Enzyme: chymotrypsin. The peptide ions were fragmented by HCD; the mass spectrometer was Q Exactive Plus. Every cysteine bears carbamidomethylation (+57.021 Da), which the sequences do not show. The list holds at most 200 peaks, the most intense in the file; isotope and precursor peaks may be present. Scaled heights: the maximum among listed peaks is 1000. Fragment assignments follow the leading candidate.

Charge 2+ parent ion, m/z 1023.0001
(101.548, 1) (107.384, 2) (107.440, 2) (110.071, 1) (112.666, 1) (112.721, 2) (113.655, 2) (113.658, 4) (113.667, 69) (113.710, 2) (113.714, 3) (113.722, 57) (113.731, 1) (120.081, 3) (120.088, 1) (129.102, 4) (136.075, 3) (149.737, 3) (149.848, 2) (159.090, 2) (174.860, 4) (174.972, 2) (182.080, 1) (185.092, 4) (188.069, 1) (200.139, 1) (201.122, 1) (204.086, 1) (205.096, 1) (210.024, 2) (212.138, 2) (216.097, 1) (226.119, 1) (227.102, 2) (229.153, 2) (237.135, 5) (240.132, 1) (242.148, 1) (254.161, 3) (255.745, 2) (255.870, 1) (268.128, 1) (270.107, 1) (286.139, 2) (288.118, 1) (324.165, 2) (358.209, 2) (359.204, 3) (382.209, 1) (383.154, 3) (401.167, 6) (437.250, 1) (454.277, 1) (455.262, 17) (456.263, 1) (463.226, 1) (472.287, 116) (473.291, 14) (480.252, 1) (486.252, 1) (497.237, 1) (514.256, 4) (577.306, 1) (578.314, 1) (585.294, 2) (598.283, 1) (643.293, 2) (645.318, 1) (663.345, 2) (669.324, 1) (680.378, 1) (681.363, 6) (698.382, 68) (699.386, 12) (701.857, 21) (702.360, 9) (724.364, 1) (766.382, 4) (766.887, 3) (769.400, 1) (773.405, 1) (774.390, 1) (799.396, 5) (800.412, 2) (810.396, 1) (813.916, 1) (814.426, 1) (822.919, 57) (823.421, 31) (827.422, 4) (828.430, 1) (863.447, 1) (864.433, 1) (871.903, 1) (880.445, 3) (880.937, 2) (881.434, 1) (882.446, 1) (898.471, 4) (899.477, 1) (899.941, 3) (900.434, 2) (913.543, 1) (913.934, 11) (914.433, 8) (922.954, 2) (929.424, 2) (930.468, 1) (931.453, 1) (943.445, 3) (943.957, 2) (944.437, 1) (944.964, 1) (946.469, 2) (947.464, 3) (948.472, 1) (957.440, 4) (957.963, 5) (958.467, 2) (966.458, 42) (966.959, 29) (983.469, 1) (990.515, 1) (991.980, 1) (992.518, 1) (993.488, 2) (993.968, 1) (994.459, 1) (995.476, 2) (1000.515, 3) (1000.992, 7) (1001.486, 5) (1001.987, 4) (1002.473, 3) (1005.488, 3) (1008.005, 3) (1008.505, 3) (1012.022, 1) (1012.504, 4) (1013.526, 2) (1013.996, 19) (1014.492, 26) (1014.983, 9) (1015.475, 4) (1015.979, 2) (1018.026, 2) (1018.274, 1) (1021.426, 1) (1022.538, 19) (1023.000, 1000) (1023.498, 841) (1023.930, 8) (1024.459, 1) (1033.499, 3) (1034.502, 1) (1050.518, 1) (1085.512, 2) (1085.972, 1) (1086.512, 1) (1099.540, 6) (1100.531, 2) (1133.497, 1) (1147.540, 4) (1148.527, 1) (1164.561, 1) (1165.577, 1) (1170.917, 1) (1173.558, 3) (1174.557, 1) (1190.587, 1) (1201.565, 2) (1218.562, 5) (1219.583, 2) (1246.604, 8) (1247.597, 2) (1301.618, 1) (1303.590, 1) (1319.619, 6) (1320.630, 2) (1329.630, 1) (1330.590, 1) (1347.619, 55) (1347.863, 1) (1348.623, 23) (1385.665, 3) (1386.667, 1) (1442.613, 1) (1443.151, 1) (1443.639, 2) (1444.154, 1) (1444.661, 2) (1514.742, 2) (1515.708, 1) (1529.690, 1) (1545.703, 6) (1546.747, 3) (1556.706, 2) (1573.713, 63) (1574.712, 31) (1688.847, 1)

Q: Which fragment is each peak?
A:
* 472.29 = y(4)
* 698.38 = y(6) +PE
* 827.42 = y(7) +E
* 898.47 = y(8) +A
* 1012.50 = y(9) +N
* 1099.54 = y(10) +S
* 1246.60 = y(11) +F
* 701.86 = y(12) 2+ +R
* 766.38 = y(13) 2+ +E
* 822.92 = y(14) 2+ +L
* 880.45 = y(15) 2+ +D
* 185.09 = b(2) +[+42.0106]-AA
* 286.14 = b(3) +T
* 401.17 = b(4) +D
* 514.26 = b(5) +L
* 643.29 = b(6) +E
* 799.40 = b(7) +R
* 946.47 = b(8) +F
* 1033.50 = b(9) +S
* 1147.54 = b(10) +N
* 1218.56 = b(11) +A
* 1347.62 = b(12) +E
* 1573.71 = b(14) +PE
* 913.93 = b(16) 2+ +PR
* 957.44 = b(17) 2+ +S
* 201.12 = y(2)-H2O
* 358.21 = y(3)-NH3
* 454.28 = y(4)-H2O
* 455.26 = y(4)-NH3
* 680.38 = y(6)-H2O
* 681.36 = y(6)-NH3
* 810.40 = y(7)-NH3
* 995.48 = y(9)-NH3
* 1385.67 = y(12)-NH3
* 1514.74 = y(13)-NH3
* 813.92 = y(14)-H2O 2+
* 957.96 = y(17)-NH3 2+
* 268.13 = b(3)-H2O
* 383.15 = b(4)-H2O
* 929.42 = b(8)-NH3
* 1201.57 = b(11)-NH3
* 1330.59 = b(12)-NH3
* 1556.71 = b(14)-NH3
* 486.25 = a(5)
* 1190.59 = a(11)
* 1319.62 = a(12)
* 1014.00 = parent-H2O 2+
* 1014.49 = parent-NH3 2+
* 1023.00 = parent 2+
* 227.10 = EP internal
* 254.16 = PR internal
* 270.11 = ATD-H2O internal
* 288.12 = ATD internal
* 120.08 = Imm-F
* 456.26 = y(4)-NH3 isotope
* 473.29 = y(4) isotope
* 699.39 = y(6) isotope
* 702.36 = y(12) 2+ isotope
* 766.89 = y(13) 2+ isotope
* 823.42 = y(14) 2+ isotope
* 828.43 = y(7) isotope
* 899.48 = y(8) isotope
* 914.43 = b(16) 2+ isotope
* 958.47 = y(17)-NH3 2+ isotope
* 1023.50 = parent 2+ isotope
* 1034.50 = b(9) isotope
* 1247.60 = y(11) isotope
* 1320.63 = a(12) isotope
* 1348.62 = b(12) isotope
* 1386.67 = y(12)-NH3 isotope
* 1574.71 = b(14) isotope

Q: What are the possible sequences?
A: [+42.0106]-AATDLERFSNAEPEPRSL
Confidence: 0.99